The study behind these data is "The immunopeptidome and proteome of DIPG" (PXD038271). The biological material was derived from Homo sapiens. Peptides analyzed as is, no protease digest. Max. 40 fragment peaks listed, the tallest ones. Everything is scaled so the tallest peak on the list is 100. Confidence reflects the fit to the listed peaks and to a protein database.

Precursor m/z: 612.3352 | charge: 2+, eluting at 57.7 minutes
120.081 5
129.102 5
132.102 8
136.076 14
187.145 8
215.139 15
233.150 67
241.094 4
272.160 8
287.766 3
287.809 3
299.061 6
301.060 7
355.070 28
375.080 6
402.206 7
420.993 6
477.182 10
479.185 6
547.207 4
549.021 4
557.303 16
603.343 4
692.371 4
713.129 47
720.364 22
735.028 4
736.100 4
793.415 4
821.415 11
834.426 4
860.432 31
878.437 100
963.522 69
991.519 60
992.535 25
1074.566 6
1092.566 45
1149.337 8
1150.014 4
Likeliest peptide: REASIYTGITL
Conf.: confident, 99%
PTMs: none | Theoretical neutral mass: 1222.6558 Da | Mass error: +0.1 ppm | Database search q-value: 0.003 | Protein: V-type proton ATPase catalytic subunit A (ATP6V1A, P38606) | Location: 323-333 | Precursor neutral mass: 1222.656 Da
Assigned peaks: 132.102 y1+, 233.150 y2+, 557.303 b5+, 720.364 b6+, 821.415 b7+, 878.437 b8+, 991.519 b9+, 1092.566 b10+, 215.139 y2-H2O+, 402.206 b7-H2O++, 860.432 b8-H2O+, 1074.566 b10-H2O+, 692.371 a6+, 793.415 a7+, 963.522 a9+, 272.160 int. ASI, 136.076 Imm-Y